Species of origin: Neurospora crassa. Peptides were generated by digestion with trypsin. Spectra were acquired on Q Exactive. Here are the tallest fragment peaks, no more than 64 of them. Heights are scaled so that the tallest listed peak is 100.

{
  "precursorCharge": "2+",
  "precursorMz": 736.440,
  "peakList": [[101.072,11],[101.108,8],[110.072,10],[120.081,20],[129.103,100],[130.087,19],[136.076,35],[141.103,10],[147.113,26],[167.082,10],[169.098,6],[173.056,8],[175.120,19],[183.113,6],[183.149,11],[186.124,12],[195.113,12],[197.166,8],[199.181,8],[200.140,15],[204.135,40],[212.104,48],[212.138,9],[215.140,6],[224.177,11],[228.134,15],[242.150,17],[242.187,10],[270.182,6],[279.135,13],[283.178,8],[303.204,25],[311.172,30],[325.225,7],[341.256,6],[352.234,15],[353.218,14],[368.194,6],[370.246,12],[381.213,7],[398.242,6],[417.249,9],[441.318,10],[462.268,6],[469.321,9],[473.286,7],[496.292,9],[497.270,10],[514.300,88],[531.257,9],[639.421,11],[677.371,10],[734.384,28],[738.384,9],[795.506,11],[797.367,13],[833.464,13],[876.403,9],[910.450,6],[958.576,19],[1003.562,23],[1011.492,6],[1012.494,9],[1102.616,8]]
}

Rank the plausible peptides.
KLQVGLVGYPNVGK [0.90]

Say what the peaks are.
- y1, 147.11
- y2, 204.14
- y3, 303.20
- y4, 417.25
- y5, 514.30
- y6, 677.37
- y7, 734.38
- y8, 833.46
- y10, 1003.56
- b2, 242.19
- b3, 370.25
- b4, 469.32
- b6, 639.42
- b8, 795.51
- b9, 958.58
- y1-H2O, 129.10
- y1-NH3, 130.09
- y2-H2O, 186.12
- y5-NH3, 497.27
- b2-H2O, 224.18
- b3-H2O, 352.23
- b3-NH3, 353.22
- a1, 101.11
- a4, 441.32
- internal-QV-CO, 200.14
- internal-PN, 212.10
- internal-QV, 228.13
- internal-LQ, 242.15
- internal-VGL, 270.18
- internal-PNV, 311.17
- internal-PNVG, 368.19
- internal-LQVG, 398.24
- imm Q, 101.07
- imm Y, 136.08

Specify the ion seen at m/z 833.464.
The annotation at m/z 833.464 is y8, which stands for the last 8 residues (VGYPNVGK), charge 1+.

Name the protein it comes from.
Nucleolar GTP-binding protein 2 (NCU04166, Q1K6P4), residues 337 to 350.

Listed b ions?
b2, b3, b4, b6, b8 and b9.